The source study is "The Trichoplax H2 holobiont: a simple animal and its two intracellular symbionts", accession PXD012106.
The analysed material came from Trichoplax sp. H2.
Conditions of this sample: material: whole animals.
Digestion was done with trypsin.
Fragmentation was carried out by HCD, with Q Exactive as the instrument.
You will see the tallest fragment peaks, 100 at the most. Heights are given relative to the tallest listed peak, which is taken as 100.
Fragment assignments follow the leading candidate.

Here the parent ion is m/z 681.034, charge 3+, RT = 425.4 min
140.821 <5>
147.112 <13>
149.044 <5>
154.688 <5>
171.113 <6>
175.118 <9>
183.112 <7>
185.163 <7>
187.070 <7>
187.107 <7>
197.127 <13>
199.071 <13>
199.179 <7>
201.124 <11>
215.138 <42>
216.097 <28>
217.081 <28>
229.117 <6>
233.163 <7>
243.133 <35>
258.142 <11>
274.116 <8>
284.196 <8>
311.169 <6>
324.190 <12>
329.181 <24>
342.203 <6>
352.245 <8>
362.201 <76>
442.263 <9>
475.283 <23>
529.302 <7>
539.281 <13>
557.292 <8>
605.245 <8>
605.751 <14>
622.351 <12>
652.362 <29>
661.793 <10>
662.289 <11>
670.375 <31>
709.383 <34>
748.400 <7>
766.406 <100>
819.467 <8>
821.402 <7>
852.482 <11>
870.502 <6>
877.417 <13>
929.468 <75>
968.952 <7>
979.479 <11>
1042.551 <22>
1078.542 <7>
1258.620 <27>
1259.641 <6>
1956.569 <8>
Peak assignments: {"147.112": "y1 +K", "362.201": "y3 +SQ", "475.283": "y4 +I", "622.351": "y5 +F", "709.383": "y6 +S", "766.406": "y7 +G", "929.468": "y8 +Y", "1042.551": "y9 +L", "1258.620": "y11 +SE", "243.133": "b2 +EL", "342.203": "b3 +V", "557.292": "b5 +SQ", "670.375": "b6 +L", "870.502": "b8 +IS", "258.142": "y2-NH3", "748.400": "y7-H2O", "324.190": "b3-H2O", "539.281": "b5-H2O", "652.362": "b6-H2O", "852.482": "b8-H2O", "215.138": "a2", "183.112": "int. IS-H2O", "187.107": "int. VS", "199.071": "int. SE-H2O", "201.124": "int. IS", "216.097": "int. SQ", "217.081": "int. SE", "311.169": "int. SQL-H2O", "329.181": "int. SQL", "442.263": "int. SQLI"}
Ranking:
1. ELVSQLISELYGSFISQK (almost certain)
Calculated monoisotopic mass: 2040.0779 Da
Backbone bonds with an ion: 14 of 17
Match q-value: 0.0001
From protein: MI domain-containing protein (TRIADDRAFT_64126, B3S3I2)
Protein positions: 181-198
Observed mass: 2040.080 Da
Residues whose order the peaks leave open: E1-L2, S4-Q5, S16-Q17